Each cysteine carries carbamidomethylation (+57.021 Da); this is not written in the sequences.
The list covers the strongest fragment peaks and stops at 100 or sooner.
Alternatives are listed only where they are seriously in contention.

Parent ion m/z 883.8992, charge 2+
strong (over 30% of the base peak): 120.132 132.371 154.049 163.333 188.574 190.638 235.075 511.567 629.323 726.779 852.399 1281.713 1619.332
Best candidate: SM[+15.9949]YSSSYTSKPEQQK
Conf.: uncertain, 60%
Precursor neutral mass: 1765.784 Da
Peak identities: {"235.075": "b2", "629.323": "y5"}

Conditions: Organisms in this study: Spodoptera frugiperda and Trichoplusia ni. Sample details: strain: High Five; material: cells; extract: tryptic peptides, high pH reversed-phase prefractionated; method: MaxQuant Andromeda peak list, HCD FTMS. The peptides come from proteins digested with trypsin. These are deconvoluted peaks, so an ion of higher charge, the precursor included, can appear at its 1+ m/z.